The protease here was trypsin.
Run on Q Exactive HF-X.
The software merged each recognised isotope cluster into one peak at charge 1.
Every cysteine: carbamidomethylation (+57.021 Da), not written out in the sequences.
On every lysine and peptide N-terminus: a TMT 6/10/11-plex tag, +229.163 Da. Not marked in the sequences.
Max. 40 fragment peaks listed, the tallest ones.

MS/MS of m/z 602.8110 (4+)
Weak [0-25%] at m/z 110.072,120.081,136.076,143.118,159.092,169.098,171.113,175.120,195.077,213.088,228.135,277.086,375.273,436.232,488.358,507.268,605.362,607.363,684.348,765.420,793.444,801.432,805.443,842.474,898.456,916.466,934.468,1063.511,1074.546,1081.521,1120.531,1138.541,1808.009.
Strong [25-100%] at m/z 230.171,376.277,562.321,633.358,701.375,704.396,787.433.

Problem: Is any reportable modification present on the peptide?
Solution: Yes, the peptide carries oxidation on M7.

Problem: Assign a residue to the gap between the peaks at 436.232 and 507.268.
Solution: Taking the difference yields 71.036, in agreement with alanine (A), residue mass 71.037.

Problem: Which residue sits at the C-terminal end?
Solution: Arginine (R)

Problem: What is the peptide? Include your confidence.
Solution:
  FGQAATM(ox)EGIGAIGGTPPAFNR (99%)

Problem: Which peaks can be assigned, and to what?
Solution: Imm-F 120.08 | internal GI-28 143.12 | internal PA 169.10 | internal GI 171.11 | y1 175.12 | internal GIG 228.14 | cleaved tag 230.17 | internal M(ox)E 277.09 | y3 436.23 | y4 507.27 | b3 562.32 | a4 605.36 | b4 633.36 | y6-17 684.35 | y6 701.38 | b5 704.40 | b6-18 787.43 | b6 805.44 | y9-18 898.46 | y9 916.47 | b7-18 934.47 | b8-18 1063.51 | b9-64 1074.55 | b8 1081.52 | b9-18 1120.53 | b9 1138.54

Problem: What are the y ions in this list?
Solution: y1, y3, y4, y6 and y9.